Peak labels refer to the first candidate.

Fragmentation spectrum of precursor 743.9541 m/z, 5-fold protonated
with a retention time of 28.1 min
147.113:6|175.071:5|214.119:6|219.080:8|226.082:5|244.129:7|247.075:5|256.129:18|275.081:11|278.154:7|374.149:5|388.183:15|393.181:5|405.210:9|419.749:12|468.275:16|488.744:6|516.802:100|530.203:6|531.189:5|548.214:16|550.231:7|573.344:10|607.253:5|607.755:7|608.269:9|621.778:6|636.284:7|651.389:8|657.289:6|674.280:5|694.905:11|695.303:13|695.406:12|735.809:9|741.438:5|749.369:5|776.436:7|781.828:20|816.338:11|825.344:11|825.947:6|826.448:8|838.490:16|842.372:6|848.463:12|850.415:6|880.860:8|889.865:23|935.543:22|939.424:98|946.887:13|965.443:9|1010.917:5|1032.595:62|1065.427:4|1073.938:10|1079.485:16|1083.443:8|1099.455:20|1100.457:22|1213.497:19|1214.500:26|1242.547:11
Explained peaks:
mz,ion
147.113,y1+
741.438,y7+
838.490,y8+
419.749,y8++
935.543,y9+
468.275,y9++
1032.595,y10+
516.802,y10++
573.344,y11++
651.389,y13++
694.905,y14++
776.436,y15++
848.463,y17++
781.828,b14++
825.344,b15++
889.865,b16++
946.887,b17++
1010.917,b18++
674.280,b18+++
226.082,b2-H2O+
816.338,b15-H2O++
880.860,b16-H2O++
1073.938,b20-H2O++
244.129,internal SGV
695.406,y14++ isotope
Plausible peptides:
1. NEQESRHAASYSSDSENQGSYSGVIPPPPGRGQVK | 90%
Mods: none
Elemental formula: C155H239N49O58
Monoisotopic mass: 3714.7259 Da
Source protein: RalBP1-associated Eps domain-containing protein 1 (REPS1, Q96D71)
Position in protein: 106-140
Precursor neutral mass: 3714.734 Da
Order not shown by the fragments: N1-D14, G19-S20, G23-V24, P29-V34
Likely interfering peptide: SSVNC[Carbamidomethyl]PFSSQDMK, charge 2, m/z 743.82; its peaks: b2+ 175.071, y2+ 278.154, b4+ 388.183, y3+ 393.181, b5+ 548.214, y5+ 608.269, y6+ 695.303, y7+ 842.372, y8+ 939.424, y9+ 1099.455, y10+ 1213.497

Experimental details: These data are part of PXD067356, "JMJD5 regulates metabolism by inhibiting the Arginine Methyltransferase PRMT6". The study's record names Homo sapiens and Mus musculus. Experimental condition: genotype: JMJD5 wild type. Proteolysis: trypsin. The peptide ions were fragmented by HCD; the mass spectrometer was Orbitrap Fusion Lumos.